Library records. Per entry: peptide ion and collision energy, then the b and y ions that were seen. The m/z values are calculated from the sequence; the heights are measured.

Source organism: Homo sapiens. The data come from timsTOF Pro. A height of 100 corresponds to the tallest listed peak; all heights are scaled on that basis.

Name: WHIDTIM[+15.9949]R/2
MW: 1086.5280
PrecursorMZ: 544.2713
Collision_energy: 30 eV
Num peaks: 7
324.146 100 b2
437.230 34 b3
536.286 41 y4
552.257 24 b4
651.313 11 y5
764.397 40 y6
901.456 10 y7

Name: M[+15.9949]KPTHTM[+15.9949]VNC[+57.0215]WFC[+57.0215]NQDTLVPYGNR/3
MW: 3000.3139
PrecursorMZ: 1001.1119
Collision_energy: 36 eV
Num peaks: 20
606.299 100 y5
611.297 10 b5
705.368 39 y6
709.804 37 b11^2
783.339 37 b12^2
792.367 29 y13^2
818.452 10 y7
863.354 42 b13^2
919.500 18 y8
920.375 33 b14^2
984.405 24 b15^2
1022.444 28 y16^2
1034.526 22 y9
1041.918 14 b16^2
1145.495 24 y18^2
1148.984 32 b18^2
1162.585 22 y10
1196.019 18 y19^2
1198.518 46 b19^2
1436.659 20 y12

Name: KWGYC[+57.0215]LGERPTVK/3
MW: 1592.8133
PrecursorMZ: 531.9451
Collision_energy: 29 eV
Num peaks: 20
348.152 32 b5^2
444.282 25 y4
530.284 35 y9^2
535.266 20 b4
575.777 21 b9^2
600.383 18 y5
611.816 26 y10^2
624.303 4 b10^2
640.327 34 y11^2
674.827 18 b11^2
695.297 13 b5
724.361 24 b12^2
729.425 13 y6
733.366 100 y12^2
786.447 32 y7
808.381 16 b6
865.403 15 b7
899.531 11 y8
994.445 8 b8
1059.562 16 y9

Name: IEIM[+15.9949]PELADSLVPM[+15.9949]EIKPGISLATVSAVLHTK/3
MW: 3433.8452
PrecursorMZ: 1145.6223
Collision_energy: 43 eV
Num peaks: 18
356.218 89 b3
385.219 85 y3
498.303 44 y4
503.253 100 b4
600.306 23 b5
729.349 44 b6
811.485 64 y16^2
913.470 25 b8
955.557 34 y9
1054.593 74 y20^2
1148.594 62 b21^2
1204.185 41 y23^2
1226.710 57 y12
1261.699 12 y24^2
1327.681 10 b12
1418.280 35 y27^2
1466.807 60 y28^2
1540.325 65 y29^2

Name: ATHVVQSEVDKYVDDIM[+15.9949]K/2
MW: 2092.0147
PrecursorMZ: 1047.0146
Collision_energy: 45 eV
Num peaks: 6
310.151 43 b3
409.219 100 b4
508.288 58 b5
522.259 81 y4
637.286 22 y5
899.418 69 y7

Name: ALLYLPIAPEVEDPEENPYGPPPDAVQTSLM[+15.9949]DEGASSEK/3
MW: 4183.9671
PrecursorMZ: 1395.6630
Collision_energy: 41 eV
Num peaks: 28
298.213 43 b3
363.187 66 y3
450.219 60 y4
461.276 65 b4
574.360 100 b5
578.278 53 y6
671.413 41 b6
699.806 43 y13^2
707.321 64 y7
784.497 26 b7
822.348 38 y8
855.534 62 b8
969.383 39 y9
987.952 53 y19^2
1016.462 80 y20^2
1082.467 27 y10
1146.521 42 y22^2
1180.698 43 b11
1203.542 46 y23^2
1270.547 38 y12
1309.740 30 b12
1381.111 30 y26^2
1398.605 30 y13
1424.767 20 b13
1438.624 33 y27^2
1503.146 9 y28^2
1568.711 28 y15
1665.728 41 y31^2

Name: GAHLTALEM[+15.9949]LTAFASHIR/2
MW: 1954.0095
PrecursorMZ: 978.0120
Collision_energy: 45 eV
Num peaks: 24
266.125 35 b3
288.203 42 y2
379.209 42 b4
425.262 69 y3
480.257 100 b5
512.294 35 y4
551.294 10 b6
583.331 40 y5
664.378 40 b7
730.399 57 y6
793.420 62 b8
801.437 50 y7
902.484 43 y8
940.456 16 b9
1015.568 28 y9
1053.540 21 b10
1154.587 23 b11
1162.604 10 y10
1225.625 58 b12
1291.646 17 y11
1372.693 31 b13
1404.730 7 y12
1475.767 31 y13
1576.815 19 y14

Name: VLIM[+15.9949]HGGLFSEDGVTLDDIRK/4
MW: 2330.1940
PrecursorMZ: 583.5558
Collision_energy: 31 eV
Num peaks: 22
334.183 41 b6^2
380.222 35 y6^2
416.298 100 y3
430.745 26 y7^2
492.770 46 b9^2
531.325 61 y4
646.352 20 y5
658.321 37 b12^2
667.360 25 b6
674.341 25 y12^2
686.832 45 b13^2
724.381 62 b7
747.875 18 y13^2
759.436 58 y6
837.465 19 b8
843.432 26 b16^2
860.484 50 y7
959.552 35 y8
984.534 26 b9
1003.486 27 y18^2
1016.573 32 y9
1372.657 12 b13

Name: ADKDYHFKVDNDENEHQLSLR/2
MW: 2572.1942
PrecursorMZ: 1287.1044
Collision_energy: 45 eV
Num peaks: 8
430.193 100 b4
730.315 20 b6
753.437 93 y6
877.384 87 b7
996.522 82 y8
1125.565 18 y9
1219.574 85 b10
1469.661 98 y12

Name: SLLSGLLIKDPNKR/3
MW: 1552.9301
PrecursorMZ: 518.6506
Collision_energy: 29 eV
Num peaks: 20
303.214 12 y2
314.207 12 b3
379.219 11 y6^2
417.257 6 y3
435.761 7 y7^2
492.303 17 y8^2
514.310 100 y4
548.846 9 y9^2
577.356 13 y10^2
620.872 32 y11^2
629.337 11 y5
677.414 26 y12^2
684.429 4 b7
733.956 8 y13^2
757.432 32 y6
870.516 13 y7
983.600 7 y8
1040.635 3 b10
1096.684 7 y9
1153.705 6 y10

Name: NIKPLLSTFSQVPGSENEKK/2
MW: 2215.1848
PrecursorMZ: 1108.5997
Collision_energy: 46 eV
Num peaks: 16
228.134 30 b2
518.293 13 y4
566.366 100 b5
679.450 74 b6
734.368 37 y6
766.482 47 b7
791.389 14 y7
867.530 23 b8
888.442 26 y8
987.511 26 y9
1202.601 90 y11
1229.689 13 b11
1328.757 69 b12
1349.670 56 y12
1450.717 33 y13
1537.749 31 y14